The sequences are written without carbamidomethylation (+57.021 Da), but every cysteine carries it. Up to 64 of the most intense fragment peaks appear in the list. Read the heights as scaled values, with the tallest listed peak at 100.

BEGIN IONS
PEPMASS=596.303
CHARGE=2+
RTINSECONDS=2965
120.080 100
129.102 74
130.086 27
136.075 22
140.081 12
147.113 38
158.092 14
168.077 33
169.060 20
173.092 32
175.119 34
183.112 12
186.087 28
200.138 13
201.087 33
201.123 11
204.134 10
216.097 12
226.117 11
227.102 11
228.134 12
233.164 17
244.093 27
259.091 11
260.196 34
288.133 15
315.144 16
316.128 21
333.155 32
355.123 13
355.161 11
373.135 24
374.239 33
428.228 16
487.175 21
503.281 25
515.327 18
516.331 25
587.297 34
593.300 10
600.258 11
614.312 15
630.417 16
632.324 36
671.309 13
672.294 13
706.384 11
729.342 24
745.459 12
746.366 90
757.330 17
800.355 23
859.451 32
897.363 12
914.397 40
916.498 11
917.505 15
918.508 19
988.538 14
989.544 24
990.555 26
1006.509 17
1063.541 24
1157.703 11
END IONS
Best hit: QGFLNEENLK - 99%
Modified residues: none
Elemental formula: C52H82N14O18
Cleavages seen: 9 of 9
Source protein: Krev interaction trapped protein 1 (KRIT1, O00522)
Organism: Homo sapiens
Measured neutral mass: 1190.591 Da
Peaks accounted for: 147.113 (y1), 260.196 (y2), 374.239 (y3), 503.281 (y4), 632.324 (y5), 746.366 (y6), 859.451 (y7), 1063.541 (y9), 186.087 (b2), 333.155 (b3), 129.102 (y1-H2O), 130.086 (y1-NH3), 614.312 (y5-H2O), 729.342 (y6-NH3), 168.077 (b2-H2O), 169.060 (b2-NH3), 315.144 (b3-H2O), 316.128 (b3-NH3), 428.228 (b4-H2O), 671.309 (b6-H2O), 672.294 (b6-NH3), 800.355 (b7-H2O), 914.397 (b8-H2O), 158.092 (a2), 587.297 (precursor-H2O++), 200.138 (int(LN-CO)), 216.097 (int(NE-CO)), 228.134 (int(LN)), 244.093 (int(NE)), 259.091 (int(EE)), 355.123 (int(NEE-H2O)), 373.135 (int(NEE)), 487.175 (int(NEEN)), 120.080 (imm(F))

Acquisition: Origin (species): Homo sapiens. The enzyme used for digestion was trypsin. The spectra were recorded with HCD fragmentation.